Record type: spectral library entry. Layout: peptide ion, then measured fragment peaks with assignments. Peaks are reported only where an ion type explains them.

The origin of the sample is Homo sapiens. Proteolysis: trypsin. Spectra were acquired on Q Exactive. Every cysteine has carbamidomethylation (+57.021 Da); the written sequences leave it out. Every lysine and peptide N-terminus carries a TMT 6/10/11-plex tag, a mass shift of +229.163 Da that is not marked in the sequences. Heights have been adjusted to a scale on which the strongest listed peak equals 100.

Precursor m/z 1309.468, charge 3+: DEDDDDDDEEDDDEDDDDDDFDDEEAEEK
    120.080	22 [F immonium]
    203.066	16 [int(DD-CO)]
    230.169	97 [tag ion]
    231.060	36 [int(DD)]
    245.075	18 [int(ED)]
    259.092	12 [int(EE)]
    345.196	32 [b1]
    346.087	39 [int(DDD)]
    376.274	100 [y1]
    378.128	10 [int(DDF)]
    446.244	11 [a2]
    474.238	19 [b2]
    487.307	12 [y2-H2O]
    505.317	85 [y2]
    589.267	33 [b3]
    616.351	10 [y3-H2O]
    634.359	54 [y3]
    704.293	22 [b4]
    705.396	76 [y4]
    816.430	21 [y5-H2O]
    819.320	33 [b5]
    834.441	26 [y5]
    934.348	33 [b6]
    963.478	18 [y6]
    1049.370	30 [b7]
    1164.400	25 [b8]
    1193.532	26 [y8]
    1293.449	13 [b9]
Match confidence: very high

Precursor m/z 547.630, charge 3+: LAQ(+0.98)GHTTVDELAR
    110.071	100 [H immonium]
    112.087	5 [R-NH3 immonium]
    158.092	13 [y1-NH3]
    175.119	37 [y1]
    229.129	8 [y2-NH3]
    230.170	70 [tag ion]
    245.076	8 [int(DE)]
    315.259	6 [a1]
    343.254	21 [b1]
    359.240	6 [y3]
    369.210	7 [b5++]
    414.290	26 [b2]
    488.281	21 [y4]
    543.332	14 [b3]
    572.360	8 [a4]
    600.354	57 [b4]
    603.307	11 [y5]
    702.377	10 [y6]
    803.423	14 [y7]
    904.472	11 [y8]
Match confidence: very high

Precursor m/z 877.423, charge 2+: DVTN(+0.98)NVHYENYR
    110.071	100 [H immonium]
    136.076	33 [Y immonium]
    175.119	37 [y1]
    230.170	72 [tag ion]
    273.134	9 [int(HY-CO)]
    301.130	15 [int(HY)]
    345.197	71 [b1]
    351.177	15 [int(NVH)]
    416.271	28 [a2]
    444.266	25 [b2]
    452.225	16 [y3]
    545.313	10 [b3]
    660.339	44 [b4]
    744.330	13 [y5]
    774.382	30 [b5]
    845.455	11 [a6]
    864.361	8 [y6-NH3]
    873.450	31 [b6]
    881.385	10 [y6]
    1077.476	10 [y8-NH3]
    1094.496	53 [y8]
    1209.529	8 [y9]
    1409.641	9 [y11]
Match confidence: very high